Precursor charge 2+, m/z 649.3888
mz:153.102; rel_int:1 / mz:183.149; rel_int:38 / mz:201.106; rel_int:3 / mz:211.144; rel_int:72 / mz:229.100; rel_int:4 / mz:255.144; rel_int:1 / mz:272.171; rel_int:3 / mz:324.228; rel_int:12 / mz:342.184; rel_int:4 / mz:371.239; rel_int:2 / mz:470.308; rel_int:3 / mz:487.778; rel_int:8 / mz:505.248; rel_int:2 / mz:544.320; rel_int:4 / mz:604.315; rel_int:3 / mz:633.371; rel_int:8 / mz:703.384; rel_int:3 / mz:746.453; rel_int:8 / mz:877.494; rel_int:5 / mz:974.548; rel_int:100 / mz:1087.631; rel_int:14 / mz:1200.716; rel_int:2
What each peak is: a2 at 183.149, int(PM-CO) at 201.106, b2 at 211.144, int(PM) at 229.100, y2-NH3 at 255.144, y2 at 272.171, b3 at 324.228, int(IPM) at 342.184, y3 at 371.239, y4 at 470.308, y8 2+ at 487.778, int(PMLY) at 505.248, y9 2+ at 544.320, int(PMLYV) at 604.315, y5 at 633.371, int(PMLYVV) at 703.384, y6 at 746.453, y7 at 877.494, y8 at 974.548, y9 at 1087.631, y10 at 1200.716
Peptide: PIIPMLYVVPR
Est. probability: 0.99
Modifications: none
Formula: C63H104N14O13S
Calculated mass: 1296.7628 Da
Mass error: +0.2 ppm
Explained intensity: 100%
Observed mass: 1296.763 Da
Order not shown by the fragments: P10-R11

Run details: Biological source: Homo sapiens. Cleavage enzyme: trypsin. Note that fragmentation was by HCD.